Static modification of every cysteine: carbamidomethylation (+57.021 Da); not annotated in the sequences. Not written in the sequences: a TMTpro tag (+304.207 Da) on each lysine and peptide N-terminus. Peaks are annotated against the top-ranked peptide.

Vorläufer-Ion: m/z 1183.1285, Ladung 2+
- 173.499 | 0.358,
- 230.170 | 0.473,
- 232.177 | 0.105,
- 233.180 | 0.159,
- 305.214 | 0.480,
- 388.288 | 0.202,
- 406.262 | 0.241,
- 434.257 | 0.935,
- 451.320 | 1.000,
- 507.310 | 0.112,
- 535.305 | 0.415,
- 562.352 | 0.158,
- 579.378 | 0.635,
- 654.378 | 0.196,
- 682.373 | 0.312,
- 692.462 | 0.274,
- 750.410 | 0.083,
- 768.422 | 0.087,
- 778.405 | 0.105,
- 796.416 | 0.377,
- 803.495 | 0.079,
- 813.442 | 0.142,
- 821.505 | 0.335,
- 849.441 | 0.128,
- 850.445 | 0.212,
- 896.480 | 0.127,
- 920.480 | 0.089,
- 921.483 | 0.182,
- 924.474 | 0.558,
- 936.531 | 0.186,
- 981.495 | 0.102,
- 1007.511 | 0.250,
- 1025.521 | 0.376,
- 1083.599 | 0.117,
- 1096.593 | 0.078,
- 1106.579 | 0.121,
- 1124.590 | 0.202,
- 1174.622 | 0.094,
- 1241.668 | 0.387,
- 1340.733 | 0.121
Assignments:
y1	451.32
y2	579.38
y3	692.46
y4	821.51
y5	936.53
y6	1083.60
y8	1241.67
y9	1340.73
b1	434.26
b2	535.31
b3	682.37
b4	796.42
b5	924.47
b6	1025.52
b7	1124.59
y2-NH3	562.35
y4-H2O	803.50
b4-H2O	778.41
b6-H2O	1007.51
b7-H2O	1106.58
a1	406.26
a2	507.31
a3	654.38
a4	768.42
a5	896.48
a7	1096.59
p-NH3 2+	1174.62
tag ion	305.21
Hits: {"ETFNQTVGTFDELQK": "very high, 99%"}
Elemental formula: C93[13C]14H167N21[15N]4O34
Theoretical neutral mass: 2364.2458 Da
Cleavages seen: 13 of 14
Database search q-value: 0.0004
Source protein: cGMP-dependent protein kinase 2 (Prkg2, Q64595)
Order taken from the database: G8-T9

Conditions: Source species: Rattus norvegicus. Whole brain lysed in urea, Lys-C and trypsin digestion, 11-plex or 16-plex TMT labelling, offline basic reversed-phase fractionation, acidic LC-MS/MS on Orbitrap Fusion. Experimental condition: material: whole brain. Protein digestion was performed with trypsin. Instrument used: Orbitrap Fusion. Fragmentation used: HCD.